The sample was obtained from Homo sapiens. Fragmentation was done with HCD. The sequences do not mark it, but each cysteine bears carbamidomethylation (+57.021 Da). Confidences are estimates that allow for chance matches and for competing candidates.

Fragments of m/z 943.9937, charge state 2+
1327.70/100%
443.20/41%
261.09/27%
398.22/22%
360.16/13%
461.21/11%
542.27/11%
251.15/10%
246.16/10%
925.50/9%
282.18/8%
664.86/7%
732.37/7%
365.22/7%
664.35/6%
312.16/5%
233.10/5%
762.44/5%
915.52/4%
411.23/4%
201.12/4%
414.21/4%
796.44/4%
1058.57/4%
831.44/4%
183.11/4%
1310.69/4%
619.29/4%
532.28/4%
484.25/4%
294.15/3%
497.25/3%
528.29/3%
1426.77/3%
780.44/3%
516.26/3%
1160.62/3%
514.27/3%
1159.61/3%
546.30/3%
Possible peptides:
- MEVTVPATLNVLNGSDAR (prob. 0.99)
Mods: none
Matched intensity: 71%
Bond coverage: 10 of 17
Taxon: Homo sapiens
Neutral mass: 1885.973 Da
Residues the ladder does not order: M1-E2, P6-A7, L9-N10, N13-D16, A17-R18
Annotation:
| m/z | ion |
|---|---|
| 183.11 | VT-H2O internal |
| 201.12 | VT internal |
| 233.10 | a2 |
| 246.16 | y2 |
| 261.09 | b2 |
| 360.16 | b3 |
| 443.20 | b4-H2O |
| 461.21 | b4 |
| 542.27 | b5-H2O |
| 619.29 | y6 |
| 664.35 | y13++ |
| 664.86 | y13++ 13C |
| 732.37 | y7 |
| 831.44 | y8 |
| 1058.57 | y10 |
| 1159.61 | y11 |
| 1160.62 | y11 13C |
| 1310.69 | y13-NH3 |
| 1327.70 | y13 |
| 1426.77 | y14 |